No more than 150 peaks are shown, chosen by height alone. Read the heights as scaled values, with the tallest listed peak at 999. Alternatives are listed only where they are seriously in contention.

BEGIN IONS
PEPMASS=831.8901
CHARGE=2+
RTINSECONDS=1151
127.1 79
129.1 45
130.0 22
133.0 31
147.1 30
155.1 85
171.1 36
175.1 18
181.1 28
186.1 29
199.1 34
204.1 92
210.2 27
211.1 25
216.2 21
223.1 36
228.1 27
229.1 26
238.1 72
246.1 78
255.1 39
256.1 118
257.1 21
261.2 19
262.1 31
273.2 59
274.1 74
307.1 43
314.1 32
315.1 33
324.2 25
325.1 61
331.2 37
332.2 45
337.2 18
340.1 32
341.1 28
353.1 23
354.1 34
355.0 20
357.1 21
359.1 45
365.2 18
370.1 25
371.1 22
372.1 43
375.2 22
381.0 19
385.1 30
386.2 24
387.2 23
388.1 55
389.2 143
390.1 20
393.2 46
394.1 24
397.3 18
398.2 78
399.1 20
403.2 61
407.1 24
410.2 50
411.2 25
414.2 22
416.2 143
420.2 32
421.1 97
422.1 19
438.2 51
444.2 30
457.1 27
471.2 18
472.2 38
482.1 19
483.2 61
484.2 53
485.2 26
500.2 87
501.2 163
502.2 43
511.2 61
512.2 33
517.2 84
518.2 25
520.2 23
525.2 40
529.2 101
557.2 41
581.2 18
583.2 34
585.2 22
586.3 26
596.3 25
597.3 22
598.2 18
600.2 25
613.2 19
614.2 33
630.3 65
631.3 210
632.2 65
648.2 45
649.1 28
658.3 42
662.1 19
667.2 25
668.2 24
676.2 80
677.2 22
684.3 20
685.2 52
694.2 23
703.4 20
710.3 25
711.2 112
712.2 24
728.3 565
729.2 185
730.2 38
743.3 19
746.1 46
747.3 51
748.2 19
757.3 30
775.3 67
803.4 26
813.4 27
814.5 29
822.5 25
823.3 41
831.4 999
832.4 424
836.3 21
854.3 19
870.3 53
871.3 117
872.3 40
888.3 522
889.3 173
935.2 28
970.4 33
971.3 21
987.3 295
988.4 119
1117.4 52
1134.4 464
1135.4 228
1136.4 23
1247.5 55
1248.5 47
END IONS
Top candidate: GPTC(+57.02)IFVC(+57.02)PNQGQGK
Match confidence: high
Mods: carbamidomethylation on C4 and carbamidomethylation on C8
Formula: C70H111N21O22S2
Monoisotopic mass: 1661.7654 Da
Intensity explained: 52%
Bonds covered: 13 of 14
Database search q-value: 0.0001
Neutral mass: 1661.766 Da
Order taken from the database: G1-P2
Assigned peaks: 728.3 = y7, 888.3 = y8, 1134.4 = y10, 987.3 = y9, 1135.4 = y10 13C, 631.3 = y6, 729.2 = y7 13C, 889.3 = y8 13C, 501.2 = a5, 389.2 = y4, 416.2 = b4, 988.4 = y9 13C, 256.1 = b3, 871.3 = y8-NH3, 529.2 = b5, 204.1 = y2, 500.2 = y5-NH3, 155.1 = b2, 517.2 = y5, 676.2 = b6, 127.1 = a2, 398.2 = b4-H2O, 238.1 = b3-H2O, 775.3 = b7, 632.2 = y6 13C, 511.2 = b5-H2O, 1247.5 = y11, 388.1 = a4, 1248.5 = y11 13C, 648.2 = a6, 129.1 = y1-H2O, 332.2 = y3, 658.3 = b6-H2O, 872.3 = y8-NH3 13C, 315.1 = y3-NH3, 614.2 = y6-NH3, 970.4 = y9-NH3, 314.1 = y3-H2O, 147.1 = y1, 757.3 = b7-H2O, 228.1 = a3, 518.2 = y5 13C, 677.2 = b6 13C, 971.3 = y9-NH3 13C, 390.1 = y4 13C, 399.1 = b4-H2O 13C

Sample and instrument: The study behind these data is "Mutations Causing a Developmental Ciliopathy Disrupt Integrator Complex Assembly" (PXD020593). The study covers Drosophila melanogaster and Homo sapiens. Sample details: strain: S2. The digestion used trypsin. Spectra from Orbitrap Fusion. Low-resolution MS/MS; allow 0.5 m/z on fragment masses.